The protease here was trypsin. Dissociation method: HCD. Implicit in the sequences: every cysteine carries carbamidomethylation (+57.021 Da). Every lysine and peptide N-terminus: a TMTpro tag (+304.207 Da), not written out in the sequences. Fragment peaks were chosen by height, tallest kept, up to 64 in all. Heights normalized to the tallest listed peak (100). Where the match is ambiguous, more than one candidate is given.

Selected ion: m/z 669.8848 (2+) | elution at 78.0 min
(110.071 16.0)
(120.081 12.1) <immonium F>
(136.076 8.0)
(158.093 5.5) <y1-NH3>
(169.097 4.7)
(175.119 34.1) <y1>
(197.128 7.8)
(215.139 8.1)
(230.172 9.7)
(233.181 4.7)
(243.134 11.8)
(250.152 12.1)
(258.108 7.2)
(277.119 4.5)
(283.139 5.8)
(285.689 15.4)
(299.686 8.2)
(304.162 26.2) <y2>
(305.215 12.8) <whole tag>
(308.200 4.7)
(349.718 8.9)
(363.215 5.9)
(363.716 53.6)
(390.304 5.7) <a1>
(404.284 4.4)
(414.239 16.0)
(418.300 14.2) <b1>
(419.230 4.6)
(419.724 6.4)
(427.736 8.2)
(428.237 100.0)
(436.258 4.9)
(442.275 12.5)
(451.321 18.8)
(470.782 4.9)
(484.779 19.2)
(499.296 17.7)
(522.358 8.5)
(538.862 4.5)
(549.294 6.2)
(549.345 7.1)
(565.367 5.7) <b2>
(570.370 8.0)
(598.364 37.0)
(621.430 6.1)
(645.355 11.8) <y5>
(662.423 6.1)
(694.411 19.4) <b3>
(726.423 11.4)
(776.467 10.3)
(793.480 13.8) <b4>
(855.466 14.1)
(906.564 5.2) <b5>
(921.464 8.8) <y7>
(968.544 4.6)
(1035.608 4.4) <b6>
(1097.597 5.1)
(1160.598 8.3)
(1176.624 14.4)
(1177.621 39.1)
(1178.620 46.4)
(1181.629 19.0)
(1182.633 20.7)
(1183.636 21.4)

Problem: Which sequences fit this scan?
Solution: LFEVLEER
Match probability: 99%

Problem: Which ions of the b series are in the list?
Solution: b1, b2, b3, b4, b5 and b6.

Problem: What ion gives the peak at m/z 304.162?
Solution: Peak at m/z 304.162, assigned y2: the last 2 residues (ER), charge 1+.

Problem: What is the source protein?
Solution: E3 ubiquitin-protein ligase TRIM36 (TRIM36, Q9NQ86), residues 306 to 313.

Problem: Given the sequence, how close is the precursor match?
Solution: Since the calculated m/z is 669.8831, the error works out to +2.6 ppm.